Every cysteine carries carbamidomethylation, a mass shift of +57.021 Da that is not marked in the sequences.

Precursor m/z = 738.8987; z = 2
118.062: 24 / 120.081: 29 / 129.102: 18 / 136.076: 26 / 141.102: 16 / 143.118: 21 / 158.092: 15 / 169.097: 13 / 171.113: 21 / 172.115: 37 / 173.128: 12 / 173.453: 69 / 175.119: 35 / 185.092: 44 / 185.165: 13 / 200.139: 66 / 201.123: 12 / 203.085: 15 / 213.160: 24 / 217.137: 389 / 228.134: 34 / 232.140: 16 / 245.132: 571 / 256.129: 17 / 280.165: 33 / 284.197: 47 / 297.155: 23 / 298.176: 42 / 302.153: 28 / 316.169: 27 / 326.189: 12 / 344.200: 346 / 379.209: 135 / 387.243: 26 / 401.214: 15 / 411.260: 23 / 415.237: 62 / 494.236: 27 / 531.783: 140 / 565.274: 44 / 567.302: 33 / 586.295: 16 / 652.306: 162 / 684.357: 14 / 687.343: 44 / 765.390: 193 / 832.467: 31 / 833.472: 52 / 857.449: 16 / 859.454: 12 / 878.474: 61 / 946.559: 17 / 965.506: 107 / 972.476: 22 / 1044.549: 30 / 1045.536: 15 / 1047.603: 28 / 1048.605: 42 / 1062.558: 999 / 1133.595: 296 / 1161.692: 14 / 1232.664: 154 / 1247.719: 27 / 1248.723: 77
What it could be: {"MLVAPSILSADFGR": "firm, 99%"}
Theoretical neutral mass: 1475.7806 Da | Error: +1.5 ppm | Intensity explained: 84% | Bonds covered: 12 of 13 | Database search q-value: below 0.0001 | Organism: Sulfurospirillum multivorans | Measured neutral mass: 1475.783 Da
Ion assignments:
| m/z | ion |
|---|---|
| 1062.558 | y10 |
| 245.132 | b2 |
| 217.137 | a2 |
| 344.200 | b3 |
| 1133.595 | y11 |
| 765.390 | y7 |
| 652.306 | y6 |
| 1232.664 | y12 |
| 531.783 | y10²⁺ |
| 379.209 | y3 |
| 965.506 | y9 |
| 415.237 | b4 |
| 878.474 | y8 |
| 284.197 | LVA internal |
| 185.092 | PS internal |
| 565.274 | y5 |
| 298.176 | PSI internal |
| 175.119 | y1 |
| 280.165 | PSI-H2O internal |
| 567.302 | y11²⁺ |
| 1044.549 | y10-H2O |
| 120.081 | imm(F) |
| 494.236 | y4 |
| 387.243 | a4 |
| 213.160 | LV internal |
| 411.260 | PSIL internal |
| 171.113 | VA internal |
| 143.118 | VA-CO internal |
| 256.129 | APS internal |
| 232.140 | y2 |
| 141.102 | AP-CO internal |
| 1045.536 | y10-NH3 |
| 158.092 | y1-NH3 |
| 185.165 | LV-CO internal |
| 169.097 | AP internal |
| 173.128 | SI-CO internal |
| 201.123 | SI internal |
| 326.189 | b3-H2O |

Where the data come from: The study covers Sulfurospirillum multivorans and Sulfurospirillum cavolei NBRC 109482. Experimental condition: material: cells; extract: crude extract, short SDS gel cleanup. Proteins were proteolysed with trypsin. Recorded with HCD fragmentation (instrument: Orbitrap Fusion).